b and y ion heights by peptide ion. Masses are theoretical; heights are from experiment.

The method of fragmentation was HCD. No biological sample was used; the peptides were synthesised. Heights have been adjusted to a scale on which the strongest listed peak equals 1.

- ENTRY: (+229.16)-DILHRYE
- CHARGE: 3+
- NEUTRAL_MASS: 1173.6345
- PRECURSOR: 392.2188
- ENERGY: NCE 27
No.	Mass	relative abundance	ion
1	148.060	0.02	y_1
2	302.646	0.44	y_4^2
3	311.124	0.04	y_2
4	345.197	0.49	b_1
5	354.716	0.04	b_4^2
6	359.188	0.08	y_5^2
7	415.730	0.09	y_6^2
8	432.766	0.14	b_5^2
9	458.281	1.00	b_2
10	467.225	0.32	y_3
11	514.298	0.01	b_6^2
12	571.365	0.27	b_3
13	604.284	0.84	y_4
14	717.368	0.07	y_5

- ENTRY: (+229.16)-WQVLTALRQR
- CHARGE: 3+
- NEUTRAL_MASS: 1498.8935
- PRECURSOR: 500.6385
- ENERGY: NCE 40
No.	Mass	relative abundance	ion
1	175.119	0.33	y_1
2	286.685	0.03	y_4^2
3	303.178	0.13	y_2
4	322.204	0.05	y_5^2
5	372.727	0.04	y_6^2
6	416.250	0.24	b_1
7	429.269	0.06	y_7^2
8	459.279	0.03	y_3
9	478.804	0.05	y_8^2
10	542.833	0.15	y_9^2
11	544.308	1.00	b_2
12	572.363	0.03	y_4
13	599.369	0.07	b_8^2
14	643.377	0.55	b_3
15	663.398	0.06	b_9^2
16	744.448	0.13	y_6
17	756.461	0.11	b_4
18	857.532	0.13	y_7
19	928.545	0.08	b_6
20	956.600	0.05	y_8
21	1041.629	0.02	b_7
22	1084.659	0.04	y_9

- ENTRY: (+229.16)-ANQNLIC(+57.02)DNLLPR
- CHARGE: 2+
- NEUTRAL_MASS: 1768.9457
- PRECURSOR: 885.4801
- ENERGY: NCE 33
No.	Mass	relative abundance	ion
1	175.119	0.13	y_1
2	272.172	0.46	y_2
3	301.207	0.38	b_1
4	385.256	0.12	y_3
5	415.250	0.23	b_2
6	498.340	0.07	y_4
7	543.309	0.19	b_3
8	612.383	1.00	y_5
9	657.352	0.25	b_4
10	727.410	0.08	y_6
11	770.436	0.31	b_5
12	883.520	0.36	b_6
13	887.440	0.18	y_7
14	1000.524	0.12	y_8
15	1043.551	0.04	b_7
16	1113.609	0.06	y_9
17	1158.578	0.23	b_8
18	1227.651	0.07	y_10
19	1272.620	0.08	b_9
20	1355.710	0.03	y_11
21	1385.704	0.07	b_10
22	1469.753	0.07	y_12
23	1498.789	0.04	b_11

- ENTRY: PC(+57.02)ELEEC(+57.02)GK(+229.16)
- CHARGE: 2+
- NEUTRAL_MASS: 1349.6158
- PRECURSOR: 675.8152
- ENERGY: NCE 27
No.	Mass	relative abundance	ion
1	258.091	0.88	b_2
2	376.276	0.18	y_1
3	387.133	0.91	b_3
4	433.297	0.63	y_2
5	482.752	0.04	y_6^2
6	500.217	0.56	b_4
7	547.273	0.03	y_7^2
8	593.328	1.00	y_3
9	627.289	0.22	y_8^2
10	629.260	0.41	b_5
11	722.370	0.84	y_4
12	758.303	0.24	b_6
13	851.413	0.80	y_5
14	918.333	0.06	b_7
15	964.497	0.42	y_6
16	1093.540	0.40	y_7
17	1253.570	0.07	y_8

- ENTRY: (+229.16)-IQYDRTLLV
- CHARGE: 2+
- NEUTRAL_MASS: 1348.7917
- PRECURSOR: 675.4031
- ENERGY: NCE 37
No.	Mass	relative abundance	ion
1	118.086	0.05	y_1
2	231.170	0.39	y_2
3	343.254	0.81	b_1
4	344.254	0.08	y_3
5	453.256	0.66	b_5^2
6	471.313	0.49	b_2
7	503.780	0.35	b_6^2
8	504.280	0.12	y_8^2
9	560.322	0.65	b_7^2
10	601.403	1.00	y_5
11	616.864	0.78	b_8^2
12	634.376	0.22	b_3
13	716.430	0.06	y_6
14	749.403	0.89	b_4
15	879.493	0.25	y_7
16	1007.552	0.76	y_8
17	1119.636	0.05	b_7

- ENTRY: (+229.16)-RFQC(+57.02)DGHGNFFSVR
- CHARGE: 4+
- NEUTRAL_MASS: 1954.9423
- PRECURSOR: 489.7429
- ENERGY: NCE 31
No.	Mass	relative abundance	ion
1	175.119	0.24	y_1
2	193.639	0.03	b_1^2
3	254.648	0.03	y_4^2
4	274.187	0.08	y_2
5	328.182	0.04	y_5^2
6	331.203	0.01	b_3^2
7	361.219	0.73	y_3
8	377.517	0.44	b_7^3
9	386.271	0.01	b_1
10	396.524	0.34	b_8^3
11	434.538	1.00	b_9^3
12	468.732	0.58	b_5^2
13	482.243	0.04	y_8^2
14	483.561	0.19	b_10^3
15	497.242	0.72	b_6^2
16	508.288	0.80	y_4
17	510.754	0.05	y_9^2
18	532.584	0.01	b_11^3
19	533.340	0.03	b_2
20	561.595	0.03	b_12^3
21	565.772	0.28	b_7^2
22	594.283	0.20	b_8^2
23	648.283	0.01	y_11^2
24	651.304	0.41	b_9^2
25	655.356	0.49	y_5
26	724.838	0.05	b_10^2
27	769.399	0.23	y_6
28	826.421	0.33	y_7
29	936.456	0.04	b_5
30	993.477	0.06	b_6